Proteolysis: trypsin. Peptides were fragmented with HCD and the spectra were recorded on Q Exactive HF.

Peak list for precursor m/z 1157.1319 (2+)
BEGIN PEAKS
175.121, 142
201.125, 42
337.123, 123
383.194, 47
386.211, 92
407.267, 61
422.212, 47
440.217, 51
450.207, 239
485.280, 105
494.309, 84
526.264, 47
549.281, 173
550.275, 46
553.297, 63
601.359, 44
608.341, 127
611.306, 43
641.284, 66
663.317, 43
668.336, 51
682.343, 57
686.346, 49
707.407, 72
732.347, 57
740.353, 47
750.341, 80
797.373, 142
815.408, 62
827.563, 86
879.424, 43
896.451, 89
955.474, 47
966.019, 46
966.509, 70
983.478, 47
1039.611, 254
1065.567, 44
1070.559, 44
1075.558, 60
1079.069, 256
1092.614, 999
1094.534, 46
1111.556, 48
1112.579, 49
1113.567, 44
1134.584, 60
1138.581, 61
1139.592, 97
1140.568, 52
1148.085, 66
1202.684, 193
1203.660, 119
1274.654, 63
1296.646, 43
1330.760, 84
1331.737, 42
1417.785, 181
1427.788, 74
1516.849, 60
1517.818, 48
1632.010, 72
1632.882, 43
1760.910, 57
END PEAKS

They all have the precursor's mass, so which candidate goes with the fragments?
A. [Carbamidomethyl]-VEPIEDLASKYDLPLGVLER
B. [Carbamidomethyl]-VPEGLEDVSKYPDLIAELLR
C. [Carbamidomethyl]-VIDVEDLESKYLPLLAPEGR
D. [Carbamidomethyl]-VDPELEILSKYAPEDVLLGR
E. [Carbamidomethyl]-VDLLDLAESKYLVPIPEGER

Select B ([Carbamidomethyl]-VPEGLEDVSKYPDLIAELLR). b and y ions matched in the spectrum: 6 for A, 19 for B, 2 for C, 5 for D and 4 for E.

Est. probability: 0.90
Ions assigned: 175.121 y1, 383.194 b3, 422.212 b4-18, 440.217 b4, 553.297 b5, 601.359 y5, 682.343 b6, 686.346 b12^2+, 797.373 b7, 896.451 b8, 955.474 a9, 966.019 y17^2+, 983.478 b9, 1039.611 y9, 1070.559 y19-17^2+, 1079.069 y19^2+, 1094.534 b10-17, 1111.556 b10, 1202.684 y10, 1330.760 y11, 1417.785 y12, 1516.849 y13, 1760.910 y15